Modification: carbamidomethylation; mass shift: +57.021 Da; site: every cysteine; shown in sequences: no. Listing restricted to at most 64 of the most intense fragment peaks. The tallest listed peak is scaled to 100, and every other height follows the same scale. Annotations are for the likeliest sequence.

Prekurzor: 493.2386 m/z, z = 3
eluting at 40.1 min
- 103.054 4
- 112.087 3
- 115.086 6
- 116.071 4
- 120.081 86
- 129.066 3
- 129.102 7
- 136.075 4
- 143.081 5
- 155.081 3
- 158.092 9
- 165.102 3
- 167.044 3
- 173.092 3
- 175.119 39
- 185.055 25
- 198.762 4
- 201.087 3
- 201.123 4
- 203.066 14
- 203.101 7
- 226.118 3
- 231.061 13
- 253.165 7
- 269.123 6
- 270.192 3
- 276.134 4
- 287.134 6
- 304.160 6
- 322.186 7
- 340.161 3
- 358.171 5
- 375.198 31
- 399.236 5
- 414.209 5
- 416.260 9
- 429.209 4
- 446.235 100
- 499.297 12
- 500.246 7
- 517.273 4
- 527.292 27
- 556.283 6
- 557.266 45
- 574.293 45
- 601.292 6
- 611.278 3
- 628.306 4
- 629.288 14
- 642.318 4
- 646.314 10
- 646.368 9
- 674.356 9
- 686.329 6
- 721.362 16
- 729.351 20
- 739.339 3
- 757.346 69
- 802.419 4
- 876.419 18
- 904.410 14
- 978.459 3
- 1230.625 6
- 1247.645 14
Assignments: 446.235 (y4), 120.081 (imm(F)), 757.346 (b6), 557.266 (y5-NH3), 574.293 (y5), 175.119 (y1), 375.198 (y3), 527.292 (internal LREQ), 729.351 (a6), 876.419 (a7), 721.362 (y6), 203.066 (a2), 904.410 (b7), 1247.645 (y10), 629.288 (b5), 231.061 (b2), 158.092 (y1-NH3), 500.246 (b4), 115.086 (internal AA-CO), 1230.625 (y10-NH3), 601.292 (a5), 556.283 (y5-H2O), 287.134 (y2-NH3), 304.160 (y2), 358.171 (y3-NH3), 399.236 (internal LRE), 414.209 (internal REQ), 143.081 (internal AA), 429.209 (y4-NH3), 276.134 (internal QF), 611.278 (b5-H2O), 739.339 (b6-H2O), 270.192 (internal LR), 201.087 (internal AE), 978.459 (y8), 112.087 (imm(R-NH3)), 173.092 (internal AE-CO)
Peptide call: DDLREQFQAAER - confident, 99%
Molecular formula: C61H96N20O23
Calculated monoisotopic mass: 1476.6957 Da
Error: -1.2 ppm
Intensity explained: 80%
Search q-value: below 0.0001
Measured neutral mass: 1476.694 Da
Stretches of unproven order: L3-R4

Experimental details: Organism of origin: Schistosoma mansoni. Conditions of this sample: material: esophageal fragment of adult worm; time: adult, 45 days after mouse infection. Protease: trypsin. Acquisition instrument: Q Exactive HF.